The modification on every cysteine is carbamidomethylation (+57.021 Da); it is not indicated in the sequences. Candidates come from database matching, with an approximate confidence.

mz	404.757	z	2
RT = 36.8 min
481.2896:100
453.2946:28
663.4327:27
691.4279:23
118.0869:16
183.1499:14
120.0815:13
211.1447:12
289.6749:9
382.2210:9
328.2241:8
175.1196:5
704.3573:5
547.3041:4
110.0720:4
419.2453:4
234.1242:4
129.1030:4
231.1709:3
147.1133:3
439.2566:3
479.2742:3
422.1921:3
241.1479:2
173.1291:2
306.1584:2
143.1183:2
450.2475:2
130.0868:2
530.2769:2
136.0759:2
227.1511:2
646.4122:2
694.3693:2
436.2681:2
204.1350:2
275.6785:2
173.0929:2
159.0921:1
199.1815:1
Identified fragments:
  118.09 y1 +V
  231.17 y2 +L
  328.22 y3 +P
  382.22 b4
  481.29 b5 +V
  241.15 b5++
  289.67 b6++ +P
  691.43 b7 +L
  453.29 a5
  663.43 a7
  183.15 internal-PL-CO
  211.14 internal-PL
Best match: RPAGVPLV
Confidence: very likely
Matched intensity: 75%; Cleavages seen: 4 of 7; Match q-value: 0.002; Protein: Phosphoenolpyruvate carboxykinase, cytosolic [GTP] (PCK1, P35558); Organism: Homo sapiens; Observed mass: 807.499 Da

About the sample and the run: organism=Homo sapiens. Digestion protease: trypsin. The fragmentation method was HCD, and the measurements were made on Q Exactive.